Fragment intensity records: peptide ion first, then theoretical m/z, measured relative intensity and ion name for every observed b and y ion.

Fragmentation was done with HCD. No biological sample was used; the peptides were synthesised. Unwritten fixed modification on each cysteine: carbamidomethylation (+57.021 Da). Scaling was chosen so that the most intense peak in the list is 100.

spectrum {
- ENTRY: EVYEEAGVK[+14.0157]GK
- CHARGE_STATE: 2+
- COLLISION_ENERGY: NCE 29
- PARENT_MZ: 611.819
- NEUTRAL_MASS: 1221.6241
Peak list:
147.113[3] y1
204.134[11] y2
229.118[40] b2
346.245[16] y3
351.711[2] y7^2
392.182[9] b3
416.232[8] y8^2
445.313[3] y4
497.764[100] y9^2
502.335[40] y5
521.224[6] b4
547.298[15] y10^2
573.372[60] y6
650.267[5] b5
702.414[65] y7
721.304[1] b6
778.325[3] b7
831.457[59] y8
877.394[3] b8
994.520[97] y9
1076.526[4] b10
1093.589[1] y10
}

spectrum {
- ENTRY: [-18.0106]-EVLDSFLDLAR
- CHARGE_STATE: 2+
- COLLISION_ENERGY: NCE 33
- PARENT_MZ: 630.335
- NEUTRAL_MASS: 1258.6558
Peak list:
175.119[27] y1
211.108[6] b2
246.156[25] y2
324.192[32] b3
359.240[55] y3
367.713[1] y6^2
411.229[4] y7^2
439.219[21] b4
474.267[76] y4
526.251[18] b5
587.351[100] y5
673.319[2] b6
734.420[63] y6
786.403[1] b7
821.452[82] y7
936.479[65] y8
1049.563[4] y9
}

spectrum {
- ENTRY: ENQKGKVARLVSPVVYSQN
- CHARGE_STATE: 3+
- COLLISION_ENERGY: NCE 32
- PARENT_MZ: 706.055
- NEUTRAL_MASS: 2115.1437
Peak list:
133.061[23] y1
244.093[27] b2
261.119[15] y2
348.151[10] y3
372.151[5] b3
511.215[7] y4
562.830[4] b10^2
612.365[10] b11^2
655.881[21] b12^2
704.407[9] b13^2
753.941[97] b14^2
803.475[100] b15^2
885.007[21] b16^2
928.523[11] b17^2
992.552[3] b18^2
1223.722[3] b11
}

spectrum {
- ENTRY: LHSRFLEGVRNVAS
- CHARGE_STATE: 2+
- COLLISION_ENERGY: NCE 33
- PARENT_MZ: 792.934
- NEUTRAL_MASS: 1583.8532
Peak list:
177.087[7] y2
251.150[100] b2
338.182[10] b3
470.754[7] b8^2
494.283[23] b4
520.288[8] b9^2
546.299[7] y5
598.338[64] b10^2
624.346[18] y11^2
641.352[25] b5
655.360[39] b11^2
667.862[26] y12^2
702.389[80] y7
704.894[20] b12^2
736.392[23] y13^2
740.413[75] b13^2
754.436[16] b6
831.432[16] y8
883.478[61] b7
940.500[14] b8
944.516[29] y9
1039.568[25] b9
1091.584[46] y10
}

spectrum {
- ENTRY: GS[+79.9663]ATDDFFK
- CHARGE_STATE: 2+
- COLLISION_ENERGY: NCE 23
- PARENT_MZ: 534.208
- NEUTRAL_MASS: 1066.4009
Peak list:
147.113[30] y1
225.027[8] b2
294.181[20] y2
422.198[5] y7^2
441.250[23] y3
556.277[20] y4
671.304[51] y5
772.351[100] y6
843.388[27] y7
}

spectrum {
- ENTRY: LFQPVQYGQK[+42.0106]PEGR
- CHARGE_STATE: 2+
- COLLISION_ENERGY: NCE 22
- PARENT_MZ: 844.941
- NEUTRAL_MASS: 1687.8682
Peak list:
232.140[5] y2
261.160[15] b2
389.218[45] b3
458.236[39] y4
486.271[2] b4
552.775[3] y9^2
585.340[7] b5
628.341[10] y5
650.836[90] y11^2
713.398[10] b6
714.865[60] y12^2
756.400[4] y6
788.399[5] y13^2
813.421[26] y7
876.461[12] b7
933.483[2] b8
976.485[23] y8
1061.542[4] b9
1104.543[19] y9
1203.612[4] y10
1231.647[19] b10
1300.664[100] y11
1428.723[3] y12
1457.742[2] b12
}

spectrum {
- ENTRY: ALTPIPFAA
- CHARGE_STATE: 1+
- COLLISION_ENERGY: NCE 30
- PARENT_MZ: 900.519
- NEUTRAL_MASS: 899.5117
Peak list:
161.092[1] y2
185.128[6] b2
286.176[9] b3
308.160[6] y3
383.229[7] b4
405.213[100] y4
496.313[6] b5
518.297[1] y5
615.350[12] y6
716.398[3] y7
}

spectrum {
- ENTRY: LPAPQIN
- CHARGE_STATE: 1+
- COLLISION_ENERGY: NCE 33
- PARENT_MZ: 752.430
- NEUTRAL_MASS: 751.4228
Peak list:
133.061[3] y1
211.144[13] b2
246.145[8] y2
282.181[8] b3
379.234[5] b4
471.256[100] y4
507.293[38] b5
542.293[11] y5
620.377[24] b6
639.346[17] y6
}

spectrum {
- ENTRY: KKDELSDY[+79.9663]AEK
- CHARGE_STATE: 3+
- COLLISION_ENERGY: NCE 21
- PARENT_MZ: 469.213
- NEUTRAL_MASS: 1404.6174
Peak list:
129.102[18] b2^2
147.113[17] y1
276.155[9] y2
307.679[55] b5^2
347.193[9] y3
351.195[20] b6^2
353.128[25] y5^2
372.224[4] b3
396.644[92] y6^2
408.709[26] b7^2
453.186[14] y7^2
501.267[9] b4
530.223[9] b8^2
565.742[10] b9^2
590.222[40] y4
614.351[32] b5
630.263[41] b10^2
639.268[33] y10^2
701.383[4] b6
705.249[72] y5
792.281[100] y6
}

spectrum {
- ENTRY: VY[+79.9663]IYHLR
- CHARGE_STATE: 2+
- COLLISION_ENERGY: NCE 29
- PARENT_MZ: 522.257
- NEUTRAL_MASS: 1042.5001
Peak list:
175.119[19] y1
288.203[22] y2
294.666[2] y4^2
343.105[95] b2
351.208[8] y5^2
425.262[47] y3
456.189[30] b3
472.723[47] y6^2
588.325[71] y4
619.253[5] b4
701.409[100] y5
756.312[10] b5
869.396[5] b6
944.439[52] y6
}

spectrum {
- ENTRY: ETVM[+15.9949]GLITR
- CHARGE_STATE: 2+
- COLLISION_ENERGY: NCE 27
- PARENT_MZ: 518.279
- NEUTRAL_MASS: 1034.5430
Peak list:
175.119[11] y1
231.098[9] b2
276.167[28] y2
330.166[4] b3
353.699[24] y6^2
389.251[42] y3
403.234[35] y7^2
453.758[5] y8^2
477.201[3] b4
502.335[12] y4
559.356[100] y5
647.307[1] b6
706.392[68] y6
805.460[23] y7
906.508[1] y8
}

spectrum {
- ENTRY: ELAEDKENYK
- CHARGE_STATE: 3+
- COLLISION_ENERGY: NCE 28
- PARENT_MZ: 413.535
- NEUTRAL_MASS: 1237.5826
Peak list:
147.113[18] y1
243.134[3] b2
310.176[8] y2
341.182[11] y5^2
398.695[42] y6^2
424.219[8] y3
463.217[19] y7^2
498.735[100] y8^2
553.262[14] y4
555.277[3] y9^2
681.357[8] y5
796.384[23] y6
925.426[5] y7
}

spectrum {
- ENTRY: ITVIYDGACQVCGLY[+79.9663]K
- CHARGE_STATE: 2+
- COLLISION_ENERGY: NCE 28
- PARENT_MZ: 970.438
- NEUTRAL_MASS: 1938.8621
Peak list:
215.139[29] b2
314.207[72] b3
390.142[49] y2
427.292[40] b4
503.227[9] y3
560.248[62] y4
705.382[10] b6
720.279[70] y5
813.838[9] y13^2
819.347[30] y6
947.406[8] y7
1107.436[35] y8
1178.473[28] y9
1235.495[87] y10
1350.522[97] y11
1513.585[100] y12
1626.669[24] y13
}